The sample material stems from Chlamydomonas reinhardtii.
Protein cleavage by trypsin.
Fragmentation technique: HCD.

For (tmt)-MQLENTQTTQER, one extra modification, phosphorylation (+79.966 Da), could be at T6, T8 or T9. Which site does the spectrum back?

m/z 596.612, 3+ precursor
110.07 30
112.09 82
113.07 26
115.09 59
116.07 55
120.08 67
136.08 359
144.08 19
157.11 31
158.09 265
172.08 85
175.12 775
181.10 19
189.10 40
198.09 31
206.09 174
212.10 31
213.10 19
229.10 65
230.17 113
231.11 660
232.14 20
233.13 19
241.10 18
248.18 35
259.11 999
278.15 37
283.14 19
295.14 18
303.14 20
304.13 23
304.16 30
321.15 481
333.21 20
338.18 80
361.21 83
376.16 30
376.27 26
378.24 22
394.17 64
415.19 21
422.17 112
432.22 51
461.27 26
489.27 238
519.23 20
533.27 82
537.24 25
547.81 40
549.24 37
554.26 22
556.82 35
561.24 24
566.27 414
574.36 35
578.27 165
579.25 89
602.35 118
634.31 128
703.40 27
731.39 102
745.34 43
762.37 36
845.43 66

With the modification on T6 there is a fit to y(5) at 634.31 and y(6) at 762.37; with it on T8 there is not. For y(4) at 533.27, y(5) at 634.31 and y(6) at 762.37, T6 gives a match and placement on T9 gives none. The residue carrying it is T6: (tmt)-MQLENT(ph)QTTQER.

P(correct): 99%
Marked peaks:
175.12 → y(1)
158.09 → y(1)-NH3
489.27 → b(2)
634.31 → y(5)
602.35 → b(3)
230.17 → whole tag
731.39 → b(4)
361.21 → b(1)
533.27 → y(4)
112.09 → immonium R-NH3
845.43 → b(5)
432.22 → y(3)
745.34 → y(6)-NH3
762.37 → y(6)
574.36 → a(3)
157.11 → y(1)-H2O
304.16 → y(2)
703.40 → a(4)
461.27 → a(2)
415.19 → y(3)-NH3
333.21 → a(1)